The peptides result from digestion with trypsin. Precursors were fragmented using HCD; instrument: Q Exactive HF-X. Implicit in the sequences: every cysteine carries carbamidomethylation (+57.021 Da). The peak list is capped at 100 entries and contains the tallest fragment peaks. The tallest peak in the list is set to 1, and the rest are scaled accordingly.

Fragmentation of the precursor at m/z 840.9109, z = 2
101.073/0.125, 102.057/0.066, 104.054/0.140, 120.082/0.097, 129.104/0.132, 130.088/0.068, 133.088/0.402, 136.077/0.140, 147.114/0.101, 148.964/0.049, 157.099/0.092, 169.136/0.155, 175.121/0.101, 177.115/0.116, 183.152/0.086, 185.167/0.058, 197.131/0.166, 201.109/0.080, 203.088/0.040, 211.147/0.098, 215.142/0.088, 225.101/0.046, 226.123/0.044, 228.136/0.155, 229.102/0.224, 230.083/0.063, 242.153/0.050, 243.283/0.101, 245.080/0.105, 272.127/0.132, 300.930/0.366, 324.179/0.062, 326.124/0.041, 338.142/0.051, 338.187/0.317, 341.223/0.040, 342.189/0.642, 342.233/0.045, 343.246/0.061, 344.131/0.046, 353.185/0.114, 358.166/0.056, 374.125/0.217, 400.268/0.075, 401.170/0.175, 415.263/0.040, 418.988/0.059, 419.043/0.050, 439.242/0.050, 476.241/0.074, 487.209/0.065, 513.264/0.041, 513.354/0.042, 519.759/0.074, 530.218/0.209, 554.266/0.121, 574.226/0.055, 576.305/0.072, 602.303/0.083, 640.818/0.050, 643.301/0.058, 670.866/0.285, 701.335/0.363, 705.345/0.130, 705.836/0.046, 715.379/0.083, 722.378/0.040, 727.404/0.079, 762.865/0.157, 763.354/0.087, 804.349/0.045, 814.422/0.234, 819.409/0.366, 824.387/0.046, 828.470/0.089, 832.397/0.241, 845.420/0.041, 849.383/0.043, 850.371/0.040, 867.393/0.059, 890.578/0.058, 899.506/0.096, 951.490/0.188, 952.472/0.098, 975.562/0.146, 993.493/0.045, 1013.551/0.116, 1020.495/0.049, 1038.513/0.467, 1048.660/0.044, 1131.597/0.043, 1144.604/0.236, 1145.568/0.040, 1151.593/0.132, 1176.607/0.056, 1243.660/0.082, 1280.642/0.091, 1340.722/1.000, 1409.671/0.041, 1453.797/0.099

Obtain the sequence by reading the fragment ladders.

The precursor has m/z 840.9109 and charge 2+, which gives a neutral mass of 1679.807 Da.

y series, C-terminal residue first, counted from water plus a proton (19.018):
y1 175.121: +156.103 = R
y2 338.187: +163.066 = Y
y4 554.266: +216.079 = a gap (could be D + T, or E + S, in either order)
y5 701.335: +147.069 = F
y6 814.422: +113.087 = L/I
y7 951.490: +137.068 = H
y8 1038.513: +87.023 = S
y9 1151.593: +113.080 = L/I
y10 1280.642: +129.049 = E
y11 1409.671: +129.029 = E
Final y -> MH+: 271.14 = a gap (could be D + R, in either order)

b ions in order from the N-terminus, measured from a proton (1.007):
b? 157.099: +156.092 = a gap (could be R, or G + V, in either order)
b? 272.127: +115.028 = D
b? 401.170: +129.043 = E
b? 530.218: +129.048 = E
b? 643.301: +113.083 = L/I
b? 867.393: +224.092 = a gap (could be H + S, in either order)

Result: <156.092>DEELSHLF<216.079>YR, incomplete where a mass is shown. I and L are not distinguished.

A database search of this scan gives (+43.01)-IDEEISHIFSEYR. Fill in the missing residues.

156.092: (+43.01)-I, 156.090 by calculation
216.079: SE, 216.075 by calculation
The whole peptide comes to 1679.779 Da, against 1679.807 measured.

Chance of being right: 0.85
Fragment assignments: y8 at 1038.51 | y5 at 701.34 | y2 at 338.19 | precursor-NH3^2 at 832.40 | y6 at 814.42 | internal DEE at 374.13 | b4 at 530.22 | y7 at 951.49 | b3 at 401.17 | y12^2 at 762.87 | immonium Y at 136.08 | a1 at 129.10 | y9 at 1151.59 | b2 at 272.13 | y11^2 at 705.35 | y4 at 554.27 | y1 at 175.12 | immonium F at 120.08 | b1 at 157.10 | y10 at 1280.64 | y8^2 at 519.76 | y7^2 at 476.24 | y9^2 at 576.31 | immonium E at 102.06 | internal DEEI at 487.21 | b7 at 867.39 | b5 at 643.30 | y10^2 at 640.82 | y8-H2O at 1020.50 | b7-H2O at 849.38 | y11 at 1409.67